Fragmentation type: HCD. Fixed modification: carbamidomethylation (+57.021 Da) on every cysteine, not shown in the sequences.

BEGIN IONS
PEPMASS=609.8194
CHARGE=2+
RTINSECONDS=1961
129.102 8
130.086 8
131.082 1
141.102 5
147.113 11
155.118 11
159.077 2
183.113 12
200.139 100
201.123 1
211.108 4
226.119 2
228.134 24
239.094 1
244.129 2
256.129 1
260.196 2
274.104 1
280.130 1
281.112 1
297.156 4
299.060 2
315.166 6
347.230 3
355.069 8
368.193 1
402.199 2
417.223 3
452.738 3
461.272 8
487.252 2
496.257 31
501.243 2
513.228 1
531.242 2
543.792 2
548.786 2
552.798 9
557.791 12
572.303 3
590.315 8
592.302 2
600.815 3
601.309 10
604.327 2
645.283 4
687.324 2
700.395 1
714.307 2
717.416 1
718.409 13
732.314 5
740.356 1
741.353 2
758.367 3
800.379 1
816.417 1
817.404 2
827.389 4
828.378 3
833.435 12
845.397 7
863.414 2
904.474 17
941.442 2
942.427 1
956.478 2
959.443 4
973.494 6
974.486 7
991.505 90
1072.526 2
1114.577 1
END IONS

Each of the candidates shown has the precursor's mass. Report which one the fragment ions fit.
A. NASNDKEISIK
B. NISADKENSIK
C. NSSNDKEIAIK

The answer is NISADKENSIK, option B.

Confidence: confident, 99%
What each peak is: 147.113 y1; 260.196 y2; 347.230 y3; 461.272 y4; 590.315 y5; 718.409 y6; 833.435 y7; 417.223 y7 2+; 904.474 y8; 452.738 y8 2+; 991.505 y9; 496.257 y9 2+; 552.798 y10 2+; 228.134 b2; 315.166 b3; 758.367 b7; 959.443 b9; 1072.526 b10; 129.102 y1-H2O; 130.086 y1-NH3; 572.303 y5-H2O; 700.395 y6-H2O; 816.417 y7-NH3; 973.494 y9-H2O; 974.486 y9-NH3; 487.252 y9-H2O 2+; 543.792 y10-H2O 2+; 211.108 b2-NH3; 297.156 b3-H2O; 368.193 b4-H2O; 740.356 b7-H2O; 200.139 a2; 600.815 p-H2O 2+; 601.309 p-NH3 2+; 131.082 internal-SA-CO; 159.077 internal-SA; 183.113 internal-IS-H2O; 201.123 internal-IS; 244.129 internal-DK; 274.104 internal-SAD; 402.199 internal-SADK